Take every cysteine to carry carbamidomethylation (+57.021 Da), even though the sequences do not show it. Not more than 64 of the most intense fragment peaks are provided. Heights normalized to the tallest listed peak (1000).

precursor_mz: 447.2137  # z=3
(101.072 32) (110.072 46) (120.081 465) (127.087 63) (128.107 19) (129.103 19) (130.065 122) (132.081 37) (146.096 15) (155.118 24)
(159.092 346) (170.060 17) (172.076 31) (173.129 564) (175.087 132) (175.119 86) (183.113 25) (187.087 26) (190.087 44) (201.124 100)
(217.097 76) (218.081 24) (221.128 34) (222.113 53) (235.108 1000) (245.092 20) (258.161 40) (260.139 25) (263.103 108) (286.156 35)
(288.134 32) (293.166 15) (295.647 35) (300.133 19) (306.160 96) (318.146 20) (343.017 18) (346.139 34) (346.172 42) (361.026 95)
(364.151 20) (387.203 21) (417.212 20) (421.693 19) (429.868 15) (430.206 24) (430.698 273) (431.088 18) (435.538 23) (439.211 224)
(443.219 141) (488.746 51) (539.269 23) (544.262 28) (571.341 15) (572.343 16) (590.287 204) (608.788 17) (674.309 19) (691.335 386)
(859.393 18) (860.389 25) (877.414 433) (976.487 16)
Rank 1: DFTVWTFHMR - 99%
Modified residues: none
Chemical formula: C63H86N16O15S
Precursor error: +1.0 ppm
Explained intensity: 82%
Bonds covered: 8 of 9
Protein's organism: Photorhabdus laumondii
Measured neutral mass: 1338.619 Da
Stretches of unproven order: D1-F2
Assigned peaks: 110.072 immonium H, 120.081 immonium F, 159.092 immonium W, 173.129 int TV-CO, 175.119 y1, 183.113 int TV-H2O, 201.124 int TV, 222.113 y3(2+), 235.108 a2, 245.092 b2-H2O, 258.161 int VW-CO, 260.139 int WT-CO, 263.103 b2, 286.156 int VW, 288.134 int WT, 295.647 y4(2+), 306.160 y2, 346.139 b3-H2O, 346.172 y5(2+), 364.151 b3, 387.203 int TVW, 430.206 y6-H2O(2+), 430.698 y6-NH3(2+), 439.211 y6(2+), 443.219 y3, 488.746 y7(2+), 539.269 y8(2+), 590.287 y4, 674.309 y5-NH3, 691.335 y5, 860.389 y6-NH3, 877.414 y6, 976.487 y7

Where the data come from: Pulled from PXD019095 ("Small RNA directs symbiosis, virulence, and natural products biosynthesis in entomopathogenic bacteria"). Taxonomy: Photorhabdus laumondii. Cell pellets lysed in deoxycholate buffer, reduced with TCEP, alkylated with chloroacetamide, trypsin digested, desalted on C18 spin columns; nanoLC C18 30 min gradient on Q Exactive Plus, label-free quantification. enzyme=trypsin.